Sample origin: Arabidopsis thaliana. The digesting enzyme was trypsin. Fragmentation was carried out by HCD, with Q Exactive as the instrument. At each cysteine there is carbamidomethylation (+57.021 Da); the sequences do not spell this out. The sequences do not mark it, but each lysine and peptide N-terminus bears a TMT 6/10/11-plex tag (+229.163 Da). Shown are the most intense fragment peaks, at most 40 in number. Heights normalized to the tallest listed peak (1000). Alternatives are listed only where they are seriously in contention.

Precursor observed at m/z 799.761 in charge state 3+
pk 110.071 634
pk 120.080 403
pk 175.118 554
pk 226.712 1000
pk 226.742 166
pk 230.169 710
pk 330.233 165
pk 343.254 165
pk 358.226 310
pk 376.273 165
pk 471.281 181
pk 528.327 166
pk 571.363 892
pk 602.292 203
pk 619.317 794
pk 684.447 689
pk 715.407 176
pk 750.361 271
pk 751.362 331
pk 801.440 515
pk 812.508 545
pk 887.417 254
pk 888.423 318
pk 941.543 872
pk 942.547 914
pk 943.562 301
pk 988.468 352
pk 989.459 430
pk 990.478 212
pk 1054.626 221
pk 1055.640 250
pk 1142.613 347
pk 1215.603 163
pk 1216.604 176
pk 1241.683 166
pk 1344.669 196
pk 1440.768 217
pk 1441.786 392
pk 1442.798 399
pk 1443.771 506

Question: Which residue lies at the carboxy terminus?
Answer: R (arginine).

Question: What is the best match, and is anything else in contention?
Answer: LIDLQEIQNITHMPFAER [very strong]

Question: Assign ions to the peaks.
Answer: 110.07 immonium H, 120.08 immonium F, 175.12 y1, 230.17 tag ion, 343.25 b1, 571.36 b3, 602.29 y5-NH3, 619.32 y5, 684.45 b4, 750.36 y6, 812.51 b5, 887.42 y7, 941.54 b6, 942.55 b6 M+1, 943.56 b6 M+2, 988.47 y8, 989.46 y8 M+1, 990.48 y8 M+2, 1054.63 b7, 1055.64 b7 M+1, 1215.60 y10, 1216.60 y10 M+1

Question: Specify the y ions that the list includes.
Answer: y1, y5, y6, y7, y8 and y10.

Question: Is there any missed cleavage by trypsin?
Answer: No, none.